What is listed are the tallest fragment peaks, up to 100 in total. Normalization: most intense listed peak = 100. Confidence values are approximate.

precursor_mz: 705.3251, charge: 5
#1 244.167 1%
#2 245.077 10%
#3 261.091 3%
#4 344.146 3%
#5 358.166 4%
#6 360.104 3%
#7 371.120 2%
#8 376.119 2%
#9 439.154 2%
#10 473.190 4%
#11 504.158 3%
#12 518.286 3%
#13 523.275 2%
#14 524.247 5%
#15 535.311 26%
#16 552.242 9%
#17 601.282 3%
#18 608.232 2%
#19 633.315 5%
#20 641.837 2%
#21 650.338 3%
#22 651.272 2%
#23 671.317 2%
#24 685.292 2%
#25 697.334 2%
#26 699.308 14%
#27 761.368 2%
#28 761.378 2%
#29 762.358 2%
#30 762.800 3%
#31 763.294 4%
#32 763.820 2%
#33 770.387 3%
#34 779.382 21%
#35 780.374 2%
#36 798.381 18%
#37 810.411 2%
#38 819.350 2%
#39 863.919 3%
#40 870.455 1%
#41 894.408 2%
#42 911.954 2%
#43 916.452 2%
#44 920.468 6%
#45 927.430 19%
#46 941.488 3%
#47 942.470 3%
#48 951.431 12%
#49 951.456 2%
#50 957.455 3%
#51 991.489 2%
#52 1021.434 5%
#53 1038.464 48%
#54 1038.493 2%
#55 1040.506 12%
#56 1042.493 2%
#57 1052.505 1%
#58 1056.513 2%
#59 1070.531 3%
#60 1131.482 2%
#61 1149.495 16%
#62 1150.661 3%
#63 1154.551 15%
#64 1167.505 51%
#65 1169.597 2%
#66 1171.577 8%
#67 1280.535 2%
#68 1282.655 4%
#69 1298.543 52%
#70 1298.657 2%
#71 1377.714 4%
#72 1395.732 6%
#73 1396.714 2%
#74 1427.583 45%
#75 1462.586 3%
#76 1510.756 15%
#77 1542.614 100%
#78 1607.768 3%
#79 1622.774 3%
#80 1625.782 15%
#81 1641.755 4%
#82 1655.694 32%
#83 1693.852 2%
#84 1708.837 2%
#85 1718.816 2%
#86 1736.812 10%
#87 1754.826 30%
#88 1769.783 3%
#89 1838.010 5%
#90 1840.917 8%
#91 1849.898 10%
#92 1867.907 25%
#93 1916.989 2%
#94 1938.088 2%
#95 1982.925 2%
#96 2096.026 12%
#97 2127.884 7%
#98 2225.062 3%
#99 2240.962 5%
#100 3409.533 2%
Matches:
#1 LDDAHFVELNKLDDELLDEMESGDEDGFRR 0.99
Mods: none; Calculated mass: 3521.5893 Da; Bond coverage: 24 of 29; Source protein: PspA-associated domain-containing protein (SRIMR7_30190, A0ABY3Z912); Taxon: Streptomyces rimosus; Neutral mass: 3521.589 Da; Stretches of unproven order: A4-H5, G27-R30
Peaks accounted for: 245.077 (internal-DE) | 261.091 (internal-EM) | 344.146 (b3) | 360.104 (internal-DDE) | 376.119 (internal-DEM) | 473.190 (internal-LDDE) | 518.286 (y4-NH3) | 524.247 (a5) | 535.311 (y4) | 552.242 (b5) | 633.315 (y5-NH3) | 650.338 (y5) | 671.317 (a6) | 699.308 (b6) | 761.368 (y6-H2O) | 762.358 (y6-NH3) | 762.800 (y13-H2O 2+) | 763.294 (y13-NH3 2+) | 770.387 (a7) | 779.382 (y6) | 780.374 (b7-H2O) | 798.381 (b7) | 819.350 (y14-H2O 2+) | 894.408 (y7) | 927.430 (b8) | 951.431 (y8) | 1021.434 (y9-NH3) | 1038.464 (y9) | 1040.506 (b9) | 1149.495 (y10-H2O) | 1154.551 (b10) | 1167.505 (y10) | 1280.535 (y11-H2O) | 1282.655 (b11) | 1298.543 (y11) | 1377.714 (b12-H2O) | 1395.732 (b12) | 1427.583 (y12) | 1510.756 (b13) | 1542.614 (y13) | 1607.768 (b14-H2O) | 1625.782 (b14) | 1655.694 (y14) | 1736.812 (b15-H2O) | 1754.826 (b15) | 1849.898 (b16-H2O) | 1867.907 (b16) | 2096.026 (b18) | 2127.884 (y18) | 2225.062 (b19) | 2240.962 (y19) | 3409.533 (y29)

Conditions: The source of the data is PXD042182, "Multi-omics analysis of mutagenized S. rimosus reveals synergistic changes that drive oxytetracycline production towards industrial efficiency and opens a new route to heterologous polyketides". The sample was taken from Streptomyces rimosus subsp. rimosus. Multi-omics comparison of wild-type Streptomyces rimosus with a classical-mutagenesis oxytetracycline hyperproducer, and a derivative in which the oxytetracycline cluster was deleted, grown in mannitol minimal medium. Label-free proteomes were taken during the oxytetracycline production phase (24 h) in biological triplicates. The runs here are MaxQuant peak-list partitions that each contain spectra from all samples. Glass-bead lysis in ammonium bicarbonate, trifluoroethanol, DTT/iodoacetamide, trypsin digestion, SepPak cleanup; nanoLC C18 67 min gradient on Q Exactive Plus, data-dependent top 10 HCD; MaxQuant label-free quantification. Digested with trypsin. Note that fragments of known charge are reported as if singly charged.